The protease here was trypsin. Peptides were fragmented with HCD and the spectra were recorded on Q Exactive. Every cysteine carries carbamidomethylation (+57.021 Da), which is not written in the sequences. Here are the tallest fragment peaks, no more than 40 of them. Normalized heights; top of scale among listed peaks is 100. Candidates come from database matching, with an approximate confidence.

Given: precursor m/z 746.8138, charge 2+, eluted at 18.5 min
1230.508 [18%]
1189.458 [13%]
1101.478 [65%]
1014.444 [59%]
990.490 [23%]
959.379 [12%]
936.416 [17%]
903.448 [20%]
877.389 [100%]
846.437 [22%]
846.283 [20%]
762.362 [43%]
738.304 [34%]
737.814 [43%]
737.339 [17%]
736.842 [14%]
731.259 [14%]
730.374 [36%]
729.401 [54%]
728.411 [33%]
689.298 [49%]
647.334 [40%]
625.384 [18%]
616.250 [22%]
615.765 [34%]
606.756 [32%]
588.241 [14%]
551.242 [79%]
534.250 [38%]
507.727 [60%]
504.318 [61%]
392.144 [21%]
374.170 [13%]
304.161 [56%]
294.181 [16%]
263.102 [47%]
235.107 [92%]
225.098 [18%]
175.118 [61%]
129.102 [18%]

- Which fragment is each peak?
  175.118 is y1; 225.098 is int(SH); 235.107 is a2; 263.102 is b2; 304.161 is y2; 392.144 is b3; 507.727 is y8 2+; 534.250 is y4; 551.242 is y9 2+; 606.756 is y10-H2O 2+; 615.765 is y10 2+; 647.334 is y5; 689.298 is y11 2+; 731.259 is b6; 737.814 is precursor-H2O 2+; 738.304 is precursor-NH3 2+; 762.362 is y6; 846.283 is b7; 877.389 is y7; 959.379 is b8; 1014.444 is y8; 1101.478 is y9; 1189.458 is b10; 1230.508 is y10

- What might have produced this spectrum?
  DFESHDDITEER, very strong

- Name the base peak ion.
  m/z 877.389 is due to y7, that is, the last 7 residues (DDITEER), charge 1+.

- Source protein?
  Photosystem I P700 chlorophyll a apoprotein A2 (psaB, P56767), residues 30 to 41; it is shared, with other genes numbering 1.

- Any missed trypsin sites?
  Missed cleavages: none.

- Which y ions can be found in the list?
  y1, y2, y4, y5, y6, y7, y8, y9, y10 and y11.